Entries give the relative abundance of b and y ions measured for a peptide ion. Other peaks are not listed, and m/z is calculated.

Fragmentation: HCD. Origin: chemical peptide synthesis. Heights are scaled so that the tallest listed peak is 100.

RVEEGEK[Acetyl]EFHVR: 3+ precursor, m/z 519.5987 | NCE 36
(175.12,41) y(1)+
(206.13,25) y(3)++
(256.18,6) b(2)+
(274.19,36) y(2)+
(279.66,18) y(4)++
(344.18,2) y(5)++
(385.22,18) b(3)+
(411.25,61) y(3)+
(429.24,15) y(6)++
(514.26,28) b(4)+
(558.31,100) y(4)+
(571.28,41) b(5)+
(642.30,3) b(10)++
(687.36,88) y(5)+
(700.33,62) b(6)+
(857.46,27) y(6)+
(870.43,21) b(7)+
(986.51,3) y(7)+
(999.47,28) b(8)+
(1146.54,12) b(9)+

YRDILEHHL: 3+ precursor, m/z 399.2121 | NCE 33
(132.10,12) y(1)+
(136.08,24) imm. Y
(218.10,8) b(3)++
(269.16,55) y(2)+
(320.17,6) b(2)+
(406.22,13) y(3)+
(435.20,100) b(3)+
(535.26,12) y(4)+
(548.28,49) b(4)+
(648.35,6) y(5)+
(661.37,8) b(5)+
(790.41,7) b(6)+
(927.47,6) b(7)+

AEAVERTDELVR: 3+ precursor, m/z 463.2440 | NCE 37
(175.12,34) y(1)+
(201.09,37) b(2)+
(272.12,5) b(3)+
(274.19,5) y(2)+
(387.27,11) y(3)+
(444.75,15) y(7)++
(509.27,21) y(8)++
(516.31,21) y(4)+
(558.80,26) y(9)++
(594.32,100) y(10)++
(658.84,17) y(11)++
(732.39,11) y(6)+

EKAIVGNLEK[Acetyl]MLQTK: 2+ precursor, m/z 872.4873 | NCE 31
(147.11,6) y(1)+
(248.16,20) y(2)+
(258.14,33) b(2)+
(329.18,58) b(3)+
(376.22,6) y(3)+
(442.27,29) b(4)+
(489.30,21) y(4)+
(541.33,12) b(5)+
(620.34,21) y(5)+
(790.45,24) y(6)+
(919.49,18) y(7)+
(1032.58,11) y(8)+
(1146.62,17) y(9)+
(1203.64,100) y(10)+
(1255.67,4) b(11)+
(1302.71,75) y(11)+
(1415.79,23) y(12)+
(1486.83,28) y(13)+